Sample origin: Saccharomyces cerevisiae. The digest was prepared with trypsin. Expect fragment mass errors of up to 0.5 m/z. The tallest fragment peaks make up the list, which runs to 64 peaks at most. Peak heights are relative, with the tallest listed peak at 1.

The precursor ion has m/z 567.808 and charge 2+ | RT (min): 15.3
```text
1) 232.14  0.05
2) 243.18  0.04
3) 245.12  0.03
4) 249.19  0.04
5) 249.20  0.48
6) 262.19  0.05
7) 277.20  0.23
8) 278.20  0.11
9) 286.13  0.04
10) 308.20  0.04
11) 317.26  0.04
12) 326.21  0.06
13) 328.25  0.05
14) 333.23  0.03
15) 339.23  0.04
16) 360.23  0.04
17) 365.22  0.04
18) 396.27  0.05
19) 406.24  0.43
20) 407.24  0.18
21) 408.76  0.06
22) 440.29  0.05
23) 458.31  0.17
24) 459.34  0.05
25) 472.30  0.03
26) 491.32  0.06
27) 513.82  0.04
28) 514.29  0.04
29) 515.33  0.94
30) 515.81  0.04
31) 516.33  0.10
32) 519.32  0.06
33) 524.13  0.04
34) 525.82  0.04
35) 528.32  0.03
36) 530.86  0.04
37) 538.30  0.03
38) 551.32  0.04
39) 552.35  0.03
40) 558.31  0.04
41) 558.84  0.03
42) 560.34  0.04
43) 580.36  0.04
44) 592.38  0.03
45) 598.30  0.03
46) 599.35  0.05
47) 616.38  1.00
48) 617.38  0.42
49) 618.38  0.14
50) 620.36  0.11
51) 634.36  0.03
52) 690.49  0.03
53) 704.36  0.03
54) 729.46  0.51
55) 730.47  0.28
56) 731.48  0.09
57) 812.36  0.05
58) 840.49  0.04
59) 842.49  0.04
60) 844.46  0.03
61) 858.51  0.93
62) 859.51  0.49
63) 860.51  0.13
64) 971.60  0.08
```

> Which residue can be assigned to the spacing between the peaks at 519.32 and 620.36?
The separation is 101.04, consistent with threonine (T) at residue mass 101.05.

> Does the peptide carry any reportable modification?
Nope.

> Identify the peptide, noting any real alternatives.
YLEITGPVSR
Est. probability: 0.99

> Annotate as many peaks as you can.
ion	m/z
y2-17	245.12
a2	249.20
y2	262.19
b2	277.20
b3	406.24
y4-18	440.29
y4	458.31
y4 13C	459.34
a4	491.32
y5	515.33
b4	519.32
a5	592.38
y6-18	598.30
y6-17	599.35
y6	616.38
y6 13C	617.38
b5	620.36
y7	729.46
y7 13C	730.47
y8-18	840.49
y8	858.51
y8 13C	859.51
y9	971.60

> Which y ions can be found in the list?
y2, y4, y5, y6, y7, y8 and y9.